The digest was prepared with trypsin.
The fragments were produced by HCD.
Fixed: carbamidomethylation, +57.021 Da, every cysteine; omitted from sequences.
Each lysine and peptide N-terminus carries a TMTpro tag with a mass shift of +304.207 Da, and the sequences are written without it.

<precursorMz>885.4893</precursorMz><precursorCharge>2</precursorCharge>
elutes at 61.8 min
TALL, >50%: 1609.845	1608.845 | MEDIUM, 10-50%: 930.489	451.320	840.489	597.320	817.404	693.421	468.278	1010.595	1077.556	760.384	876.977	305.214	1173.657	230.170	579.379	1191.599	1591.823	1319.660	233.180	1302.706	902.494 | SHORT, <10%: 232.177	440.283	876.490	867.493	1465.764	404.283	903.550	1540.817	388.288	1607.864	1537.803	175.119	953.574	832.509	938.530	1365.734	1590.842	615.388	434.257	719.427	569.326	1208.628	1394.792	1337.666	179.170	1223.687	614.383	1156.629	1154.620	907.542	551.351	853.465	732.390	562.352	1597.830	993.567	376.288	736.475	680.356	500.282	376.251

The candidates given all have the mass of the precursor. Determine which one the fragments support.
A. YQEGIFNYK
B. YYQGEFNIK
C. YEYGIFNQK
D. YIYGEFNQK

The answer is C, YEYGIFNQK.

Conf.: confident, 99%
Explained peaks:
930.489 → b5
451.320 → y1
840.489 → y4
597.320 → b2
817.404 → b4
693.421 → y3
468.278 → b1
1010.595 → y6
1077.556 → b6
760.384 → b3
876.977 → precursor-17^2
305.214 → intact tag
1173.657 → y7
579.379 → y2
1191.599 → b7
1319.660 → b8
1302.706 → y8
902.494 → a5
440.283 → a1
876.490 → precursor-18^2
953.574 → y5
569.326 → a2
1156.629 → y7-17
732.390 → a3
562.352 → y2-17
993.567 → y6-17